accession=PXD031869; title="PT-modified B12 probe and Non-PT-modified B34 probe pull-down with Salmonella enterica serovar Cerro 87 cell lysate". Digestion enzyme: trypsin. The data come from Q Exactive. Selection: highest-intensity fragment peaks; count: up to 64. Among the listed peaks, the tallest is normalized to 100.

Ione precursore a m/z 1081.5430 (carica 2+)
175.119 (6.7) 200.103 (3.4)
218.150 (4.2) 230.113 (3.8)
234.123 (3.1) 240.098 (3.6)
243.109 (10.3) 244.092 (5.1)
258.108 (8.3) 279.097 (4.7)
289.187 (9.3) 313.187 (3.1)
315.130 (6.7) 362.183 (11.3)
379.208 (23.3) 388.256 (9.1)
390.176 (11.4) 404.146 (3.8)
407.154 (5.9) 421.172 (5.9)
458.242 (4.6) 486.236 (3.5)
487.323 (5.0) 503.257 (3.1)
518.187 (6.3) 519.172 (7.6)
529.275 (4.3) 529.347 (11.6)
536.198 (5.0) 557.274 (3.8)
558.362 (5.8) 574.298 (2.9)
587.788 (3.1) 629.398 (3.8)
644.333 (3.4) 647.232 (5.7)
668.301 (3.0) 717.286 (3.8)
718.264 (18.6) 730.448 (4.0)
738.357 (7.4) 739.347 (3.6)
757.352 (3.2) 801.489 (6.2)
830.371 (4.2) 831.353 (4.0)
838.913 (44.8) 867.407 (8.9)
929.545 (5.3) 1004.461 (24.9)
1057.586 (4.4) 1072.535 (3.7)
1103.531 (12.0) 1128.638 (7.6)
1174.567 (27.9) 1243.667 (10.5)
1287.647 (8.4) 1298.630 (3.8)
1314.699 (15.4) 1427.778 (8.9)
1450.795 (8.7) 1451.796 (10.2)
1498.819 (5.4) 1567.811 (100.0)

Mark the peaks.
[(718.26, "b6-NH3"), (1314.70, "y14"), (1243.67, "y13"), (289.19, "y3"), (388.26, "y4"), (1427.78, "y15"), (258.11, "b2"), (519.17, "b4-NH3"), (1128.64, "y12"), (315.13, "int DQA"), (518.19, "b4-H2O"), (801.49, "y9"), (407.15, "int YDQ"), (421.17, "b3"), (558.36, "y6"), (647.23, "b5-NH3"), (1498.82, "y16"), (929.55, "y10"), (487.32, "y5"), (536.20, "b4"), (830.37, "b7-H2O"), (218.15, "y2"), (730.45, "y8"), (831.35, "b7-NH3"), (629.40, "y7"), (230.11, "a2"), (404.15, "b3-NH3"), (717.29, "b6-H2O"), (1072.54, "parent-H2O++"), (240.10, "b2-H2O"), (313.19, "int QAL")]

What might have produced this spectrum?
QEYDQALADAQQATAAVVAAK
ID confidence: near certain
Not ruled out: -